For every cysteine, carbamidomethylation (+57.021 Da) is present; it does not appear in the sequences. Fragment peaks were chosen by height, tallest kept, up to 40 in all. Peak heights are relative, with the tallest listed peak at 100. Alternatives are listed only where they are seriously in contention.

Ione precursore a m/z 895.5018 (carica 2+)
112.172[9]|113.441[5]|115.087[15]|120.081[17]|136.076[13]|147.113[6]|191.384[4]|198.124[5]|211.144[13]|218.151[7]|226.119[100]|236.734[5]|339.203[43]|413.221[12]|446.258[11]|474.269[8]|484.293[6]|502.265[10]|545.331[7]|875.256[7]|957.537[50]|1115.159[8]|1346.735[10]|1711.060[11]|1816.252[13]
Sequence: AFPQIYLPLMAVLDAK (prob. 0.90)
Modified residues: none
Formula: C86H136N18O21S
Monoisotopic mass: 1788.9848 Da
Precursor error: +2.4 ppm
Share of listed intensity explained: 45%
Bond coverage: 5 of 15
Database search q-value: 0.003
Source protein: Alpha-2-macroglobulin domain-containing protein (TPE_2584, S6A540)
Observed mass: 1788.989 Da
Peak annotations:
  120.081 F immonium
  136.076 Y immonium
  147.113 y1+
  218.151 y2+
  339.203 PQI internal
  413.221 PLMA internal
  446.258 y4+
  502.265 PQIY internal
  545.331 y5+
  957.537 y9+

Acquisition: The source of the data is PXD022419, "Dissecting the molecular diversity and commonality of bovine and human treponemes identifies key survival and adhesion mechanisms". Sample details: organism: Treponema pedis; material: cell pellet. The enzyme used for digestion was trypsin. Data acquired on Q Exactive.